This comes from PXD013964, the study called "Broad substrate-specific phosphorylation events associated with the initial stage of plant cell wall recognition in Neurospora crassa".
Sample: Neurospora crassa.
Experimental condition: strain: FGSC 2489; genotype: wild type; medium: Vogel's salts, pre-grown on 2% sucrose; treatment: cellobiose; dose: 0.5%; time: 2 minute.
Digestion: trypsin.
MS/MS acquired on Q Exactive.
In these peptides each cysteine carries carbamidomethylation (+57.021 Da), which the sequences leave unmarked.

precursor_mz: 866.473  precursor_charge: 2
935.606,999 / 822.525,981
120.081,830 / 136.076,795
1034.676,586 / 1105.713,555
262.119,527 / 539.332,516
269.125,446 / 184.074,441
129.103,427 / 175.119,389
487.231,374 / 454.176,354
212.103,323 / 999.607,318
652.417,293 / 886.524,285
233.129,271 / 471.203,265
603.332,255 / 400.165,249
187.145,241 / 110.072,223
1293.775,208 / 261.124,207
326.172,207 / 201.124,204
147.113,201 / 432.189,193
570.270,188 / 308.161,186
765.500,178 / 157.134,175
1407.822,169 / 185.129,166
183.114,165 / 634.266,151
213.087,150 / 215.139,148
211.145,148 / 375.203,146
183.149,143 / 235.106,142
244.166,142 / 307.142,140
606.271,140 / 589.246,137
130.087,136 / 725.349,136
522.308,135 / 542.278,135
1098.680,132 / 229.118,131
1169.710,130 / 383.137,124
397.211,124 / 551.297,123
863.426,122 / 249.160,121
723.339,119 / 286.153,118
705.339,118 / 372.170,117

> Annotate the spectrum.
y1 +R 175.119; y5 603.332; y8 +GLL 886.524; y9 +L 999.607; y10 +V 1098.680; y11 +A 1169.710; b2 +YP 261.124; b4 +NG 432.189; b6 +MA 634.266; y5-CH4SO 539.332; y6-CH4SO 652.417; y7-CH4SO 765.500; y8-CH4SO 822.525; y9-CH4SO 935.606; y10-CH4SO 1034.676; y11-CH4SO 1105.713; y13-CH4SO 1293.775; y14-CH4SO 1407.822; a2 233.129; a6 606.271; imm Y 136.076

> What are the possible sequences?
YPNGMAVLGLLPLAM[Oxidation]R
Chance of being right: 0.99